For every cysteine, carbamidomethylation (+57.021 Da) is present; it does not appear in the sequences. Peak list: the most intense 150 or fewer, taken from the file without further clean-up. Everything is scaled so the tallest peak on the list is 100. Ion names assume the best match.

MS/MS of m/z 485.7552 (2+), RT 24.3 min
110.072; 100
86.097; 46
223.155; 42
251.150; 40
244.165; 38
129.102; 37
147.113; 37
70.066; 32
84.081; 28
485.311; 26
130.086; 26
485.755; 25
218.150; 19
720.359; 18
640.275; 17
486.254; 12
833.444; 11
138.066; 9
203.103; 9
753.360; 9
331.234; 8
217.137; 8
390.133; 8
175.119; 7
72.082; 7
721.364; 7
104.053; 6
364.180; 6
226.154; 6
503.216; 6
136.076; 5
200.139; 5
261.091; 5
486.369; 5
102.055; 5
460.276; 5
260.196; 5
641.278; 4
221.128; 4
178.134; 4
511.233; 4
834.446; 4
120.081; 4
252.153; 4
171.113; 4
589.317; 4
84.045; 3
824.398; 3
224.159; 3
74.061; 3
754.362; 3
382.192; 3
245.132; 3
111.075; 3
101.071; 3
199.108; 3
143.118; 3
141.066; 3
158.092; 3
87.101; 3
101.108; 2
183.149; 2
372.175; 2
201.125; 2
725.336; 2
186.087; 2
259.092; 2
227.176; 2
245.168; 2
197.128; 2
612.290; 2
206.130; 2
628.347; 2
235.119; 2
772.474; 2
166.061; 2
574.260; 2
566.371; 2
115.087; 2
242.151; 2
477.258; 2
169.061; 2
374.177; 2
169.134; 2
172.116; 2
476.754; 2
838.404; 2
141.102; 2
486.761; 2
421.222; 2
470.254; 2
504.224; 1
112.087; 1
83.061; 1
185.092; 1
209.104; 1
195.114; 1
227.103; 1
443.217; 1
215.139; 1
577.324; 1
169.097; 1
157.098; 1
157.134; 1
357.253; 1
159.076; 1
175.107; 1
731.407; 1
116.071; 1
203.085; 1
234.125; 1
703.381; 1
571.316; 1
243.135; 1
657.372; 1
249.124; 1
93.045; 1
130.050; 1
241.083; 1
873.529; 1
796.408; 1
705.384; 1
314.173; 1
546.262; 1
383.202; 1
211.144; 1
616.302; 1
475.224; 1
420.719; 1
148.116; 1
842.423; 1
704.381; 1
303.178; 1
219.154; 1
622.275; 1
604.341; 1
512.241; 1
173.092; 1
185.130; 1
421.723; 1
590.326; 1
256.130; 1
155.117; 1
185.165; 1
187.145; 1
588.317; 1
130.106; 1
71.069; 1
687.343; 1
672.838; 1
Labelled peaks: 147.113 -> y(1) | 218.150 -> y(2) | 331.234 -> y(3) | 460.276 -> y(4) | 589.317 -> y(5) | 720.359 -> y(6) | 833.444 -> y(7) | 251.150 -> b(2) | 382.192 -> b(3) | 511.233 -> b(4) | 640.275 -> b(5) | 753.360 -> b(6) | 824.398 -> b(7) | 129.102 -> y(1)-H2O | 130.086 -> y(1)-NH3 | 200.139 -> y(2)-H2O | 201.125 -> y(2)-NH3 | 364.180 -> b(3)-H2O | 223.155 -> a(2) | 476.754 -> parent-H2O^2 | 485.755 -> parent^2 | 157.134 -> LA-CO internal | 185.130 -> LA internal | 215.139 -> EL-CO internal | 217.137 -> LM-CO internal | 241.083 -> EE-H2O internal | 243.135 -> EL internal | 245.132 -> LM internal | 259.092 -> EE internal | 261.091 -> ME internal | 314.173 -> ELA internal | 372.175 -> EEL internal | 374.177 -> LME internal | 390.133 -> MEE internal | 443.217 -> EELA internal | 503.216 -> LMEE internal | 84.045 -> E-H2O immonium | 84.081 -> K-NH3 immonium | 86.097 -> L/I immonium | 101.108 -> K immonium | 102.055 -> E immonium | 104.053 -> M immonium | 110.072 -> H immonium | 87.101 -> L/I immonium iso1 | 111.075 -> H immonium iso1 | 130.106 -> y(1)-H2O iso1 | 148.116 -> y(1) iso1 | 219.154 -> y(2) iso1 | 224.159 -> a(2) iso1 | 252.153 -> b(2) iso1 | 477.258 -> parent-H2O^2 iso1 | 486.254 -> parent^2 iso1 | 504.224 -> LMEE internal iso1 | 512.241 -> b(4) iso1 | 590.326 -> y(5) iso1 | 641.278 -> b(5) iso1 | 721.364 -> y(6) iso1 | 754.362 -> b(6) iso1 | 834.446 -> y(7) iso1
Likeliest peptide: HLMEELAK
Probability correct: 99%
Runners-up: none found
Molecular formula: C42H71N11O13S
Precursor error: +0.5 ppm
Cleavages seen: 7 of 7
Protein match: Oxidase, FAD binding (MXAN_1676, Q1DBP5)
Location: 245-252
Order not shown by the fragments: none

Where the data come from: The sample was taken from Myxococcus xanthus DK 1622. Sample details: strain: DK1622 derivative. Digestion: trypsin. Tandem mass spectra were obtained on Q Exactive.